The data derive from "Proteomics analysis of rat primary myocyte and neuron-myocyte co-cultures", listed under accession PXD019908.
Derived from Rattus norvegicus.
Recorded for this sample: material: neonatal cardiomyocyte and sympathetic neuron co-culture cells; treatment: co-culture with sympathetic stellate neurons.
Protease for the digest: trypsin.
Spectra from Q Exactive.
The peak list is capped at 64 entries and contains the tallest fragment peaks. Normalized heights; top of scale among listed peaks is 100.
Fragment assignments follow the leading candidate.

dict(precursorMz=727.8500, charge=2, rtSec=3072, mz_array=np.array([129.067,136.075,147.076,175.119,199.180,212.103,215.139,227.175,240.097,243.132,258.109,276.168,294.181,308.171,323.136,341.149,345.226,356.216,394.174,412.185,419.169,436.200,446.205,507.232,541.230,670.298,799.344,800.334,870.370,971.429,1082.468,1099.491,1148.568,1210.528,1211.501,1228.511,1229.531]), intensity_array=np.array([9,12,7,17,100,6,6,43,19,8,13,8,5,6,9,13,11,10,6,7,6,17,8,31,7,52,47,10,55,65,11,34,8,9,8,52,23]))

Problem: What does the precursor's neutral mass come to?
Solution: 1453.685 Da, the result of (m/z minus 1.00728) times 2.

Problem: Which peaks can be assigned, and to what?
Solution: 199.180 = a2; 971.429 = y8; 870.370 = y7; 670.298 = y5; 1228.511 = y10; 799.344 = y6; 227.175 = b2; 1099.491 = y9; 507.232 = y4; 240.097 = internal EQ-H2O; 436.200 = y3; 175.119 = y1; 258.109 = internal EQ; 136.075 = immonium Y; 1082.468 = y9-NH3; 356.216 = b3; 1210.528 = y10-H2O; 243.132 = internal IE; 1211.501 = y10-NH3; 276.168 = y2; 541.230 = y9-H2O^2; 419.169 = y3-NH3; 215.139 = internal IE-CO

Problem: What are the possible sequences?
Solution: LIEQTAEYAC[Carbamidomethyl]TR (99%)

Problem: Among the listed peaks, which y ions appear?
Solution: y1, y2, y3, y4, y5, y6, y7, y8, y9 and y10.

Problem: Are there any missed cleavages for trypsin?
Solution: No missed cleavages.